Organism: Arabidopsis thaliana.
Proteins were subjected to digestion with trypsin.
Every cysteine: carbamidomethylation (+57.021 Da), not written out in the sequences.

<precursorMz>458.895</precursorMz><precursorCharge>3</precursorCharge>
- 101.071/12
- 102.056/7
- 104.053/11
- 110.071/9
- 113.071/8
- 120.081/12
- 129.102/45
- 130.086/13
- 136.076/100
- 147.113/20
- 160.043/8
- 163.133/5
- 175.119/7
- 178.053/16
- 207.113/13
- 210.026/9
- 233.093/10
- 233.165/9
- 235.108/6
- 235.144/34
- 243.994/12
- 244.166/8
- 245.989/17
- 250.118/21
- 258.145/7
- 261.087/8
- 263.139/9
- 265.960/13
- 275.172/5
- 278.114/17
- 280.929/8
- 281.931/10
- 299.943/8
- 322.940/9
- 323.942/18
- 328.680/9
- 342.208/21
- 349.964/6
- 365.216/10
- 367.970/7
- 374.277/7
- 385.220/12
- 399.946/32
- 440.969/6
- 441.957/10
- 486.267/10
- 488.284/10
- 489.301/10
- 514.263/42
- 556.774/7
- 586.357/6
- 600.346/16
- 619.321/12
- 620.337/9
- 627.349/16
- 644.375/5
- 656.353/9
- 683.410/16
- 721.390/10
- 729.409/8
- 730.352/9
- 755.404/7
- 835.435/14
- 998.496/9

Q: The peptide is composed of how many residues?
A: 11 residues long.

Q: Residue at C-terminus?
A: K = lysine.

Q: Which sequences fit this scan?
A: VYNYNTMDKVK (prob. 99%)

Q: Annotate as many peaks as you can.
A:
ion	m/z
y1	147.11
y3	374.28
y4	489.30
y5	620.34
y6	721.39
y7	835.44
y8	998.50
y9^2	556.77
b2	263.14
y1-H2O	129.10
y1-NH3	130.09
a2	235.14
imm M	104.05
imm Y	136.08

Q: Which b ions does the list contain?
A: b2.

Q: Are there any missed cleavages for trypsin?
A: The count is 1, after K9.